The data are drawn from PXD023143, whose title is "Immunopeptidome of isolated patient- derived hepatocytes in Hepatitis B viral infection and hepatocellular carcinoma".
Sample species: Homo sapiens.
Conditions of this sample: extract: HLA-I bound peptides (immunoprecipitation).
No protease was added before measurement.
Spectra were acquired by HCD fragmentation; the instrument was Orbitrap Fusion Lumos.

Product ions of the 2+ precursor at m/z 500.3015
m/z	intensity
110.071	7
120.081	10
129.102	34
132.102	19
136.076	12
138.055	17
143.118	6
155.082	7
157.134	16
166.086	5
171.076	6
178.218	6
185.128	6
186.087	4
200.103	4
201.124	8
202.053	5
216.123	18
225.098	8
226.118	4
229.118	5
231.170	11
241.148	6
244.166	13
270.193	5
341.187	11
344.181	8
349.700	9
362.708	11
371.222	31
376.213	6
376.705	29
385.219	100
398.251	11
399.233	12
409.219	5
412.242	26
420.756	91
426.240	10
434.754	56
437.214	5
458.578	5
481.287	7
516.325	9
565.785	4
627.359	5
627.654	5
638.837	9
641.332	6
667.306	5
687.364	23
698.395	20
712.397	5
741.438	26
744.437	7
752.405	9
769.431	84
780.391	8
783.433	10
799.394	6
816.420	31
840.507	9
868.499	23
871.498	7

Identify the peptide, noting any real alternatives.
- KARDINAVL: 0.99

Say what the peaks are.
y1	132.10
int NA	186.09
int DI-CO	201.12
int DI	229.12
y2	231.17
b6-NH3++	341.19
b6++	349.70
b7-H2O++	376.21
b7-NH3++	376.71
b7++	385.22
b8-NH3++	426.24
b8++	434.75
b6	698.40
a7	741.44
b7-NH3	752.41
b7	769.43
y7-NH3	783.43
a8	840.51
b8	868.50
y8	871.50